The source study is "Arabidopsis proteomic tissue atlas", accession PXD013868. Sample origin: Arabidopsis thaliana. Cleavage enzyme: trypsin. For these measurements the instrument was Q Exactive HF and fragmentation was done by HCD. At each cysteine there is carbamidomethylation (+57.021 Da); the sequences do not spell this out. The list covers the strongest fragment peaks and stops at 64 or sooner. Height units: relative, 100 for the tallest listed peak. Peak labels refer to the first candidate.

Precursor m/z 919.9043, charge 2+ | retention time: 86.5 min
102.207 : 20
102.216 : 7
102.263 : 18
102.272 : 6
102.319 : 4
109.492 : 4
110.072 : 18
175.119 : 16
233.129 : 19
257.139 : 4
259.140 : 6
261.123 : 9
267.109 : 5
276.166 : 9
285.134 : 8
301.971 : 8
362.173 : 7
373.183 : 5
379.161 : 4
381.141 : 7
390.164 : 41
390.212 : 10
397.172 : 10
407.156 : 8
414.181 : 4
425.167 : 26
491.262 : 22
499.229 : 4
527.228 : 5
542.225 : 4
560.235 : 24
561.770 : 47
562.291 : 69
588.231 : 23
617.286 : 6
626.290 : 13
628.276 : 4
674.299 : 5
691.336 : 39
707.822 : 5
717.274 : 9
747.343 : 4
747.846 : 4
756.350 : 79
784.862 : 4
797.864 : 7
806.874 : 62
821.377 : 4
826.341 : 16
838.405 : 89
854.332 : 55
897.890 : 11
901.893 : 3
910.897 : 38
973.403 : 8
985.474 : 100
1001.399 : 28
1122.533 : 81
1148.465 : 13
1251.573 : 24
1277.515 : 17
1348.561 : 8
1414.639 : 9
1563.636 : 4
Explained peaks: 175.12 y1 +R | 276.17 y2 +T | 390.21 y3 +N | 491.26 y4 +T | 562.29 y5 +A | 691.34 y6 +E | 838.41 y7 +F | 985.47 y8 +F | 1122.53 y9 +H | 561.77 y9++ | 1251.57 y10 +E | 626.29 y10++ | 1414.64 y11 +Y | 707.82 y11++ | 756.35 y12++ +P | 806.87 y13++ +T | 425.17 b4 | 588.23 b5 +Y | 717.27 b6 +E | 854.33 b7 +H | 1001.40 b8 +F | 1148.47 b9 +F | 1277.52 b10 +E | 1563.64 b13 +ATN | 259.14 y2-NH3 | 373.18 y3-NH3 | 821.38 y7-NH3 | 617.29 y10-H2O++ | 747.34 y12-H2O++ | 797.86 y13-H2O++ | 407.16 b4-H2O | 397.17 a4 | 560.24 a5 | 826.34 a7 | 973.40 a8 | 910.90 precursor-H2O++ | 233.13 internal PY-CO | 257.14 internal HF-CO | 261.12 internal PY | 267.11 internal EH | 285.13 internal HF | 362.17 internal TPY | 390.16 internal PYE | 527.23 internal PYEH | 110.07 imm H | 747.85 y12-H2O++ 13C
Candidate: [-17.0265]-QDTPYEHFFEATNTR
Conf.: 99%
Modified residues: cyclisation to pyroglutamate on the N-terminus
Molecular formula: C82H111N21O28
Precursor mass error: +1.8 ppm
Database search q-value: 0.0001
Protein match: T19F6.7 protein (T19F6.7, O22978)
Position in protein: 64-78
Observed mass: 1837.794 Da
Residues whose order the peaks leave open: Q1-D2